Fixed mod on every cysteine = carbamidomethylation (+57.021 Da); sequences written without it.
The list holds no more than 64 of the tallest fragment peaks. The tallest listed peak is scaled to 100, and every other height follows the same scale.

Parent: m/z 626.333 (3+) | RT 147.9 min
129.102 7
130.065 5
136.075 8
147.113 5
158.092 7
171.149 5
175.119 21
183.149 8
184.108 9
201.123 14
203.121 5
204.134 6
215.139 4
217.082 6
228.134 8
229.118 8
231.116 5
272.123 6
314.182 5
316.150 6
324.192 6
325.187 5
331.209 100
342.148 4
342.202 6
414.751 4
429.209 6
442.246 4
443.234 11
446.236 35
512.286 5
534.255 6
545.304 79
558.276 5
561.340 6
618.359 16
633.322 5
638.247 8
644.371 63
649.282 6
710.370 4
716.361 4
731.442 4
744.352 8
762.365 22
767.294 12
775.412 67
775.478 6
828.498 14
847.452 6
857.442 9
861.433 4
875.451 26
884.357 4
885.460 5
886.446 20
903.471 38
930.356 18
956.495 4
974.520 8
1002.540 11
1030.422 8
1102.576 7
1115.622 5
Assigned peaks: y1+ +R = 175.119; y3+ +GV = 331.209; y4+ +D = 446.236; y5+ +V = 545.304; y6+ +V = 644.371; y7+ +M = 775.412; y8+ +Q = 903.471; y9+ +V = 1002.540; y10+ +L = 1115.622; b5+ = 534.255; b6+ +V = 633.322; b7+ +E = 762.365; b8+ +L = 875.451; b9+ +V = 974.520; b10+ +Q = 1102.576; y1-NH3+ = 158.092; y3-NH3+ = 314.182; y4-NH3+ = 429.209; y8-H2O+ = 885.460; y8-NH3+ = 886.446; y8-H2O++ = 443.234; b7-H2O+ = 744.352; b8-H2O+ = 857.442; a8+ = 847.452; internal EV-CO = 201.123; internal MV-CO = 203.121; internal SE = 217.082; internal VQ = 228.134; internal EV = 229.118; internal MV = 231.116; internal VDG = 272.123; internal SEV = 316.150; internal VEL-H2O = 324.192; internal VEL = 342.202
Likeliest peptide: LGFSEVELVQMVVDGVR
Match confidence: 99%
Mods: none; Bond coverage: 11 of 16; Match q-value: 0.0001; Species: Sparus aurata; Precursor neutral mass: 1875.977 Da

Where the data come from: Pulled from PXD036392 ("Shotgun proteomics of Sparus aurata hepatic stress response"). The biological material was derived from Sparus aurata. Experimental condition: material: liver; trial: hypoxia; time: 48 h. Digestion enzyme: trypsin. For these measurements the instrument was Q Exactive.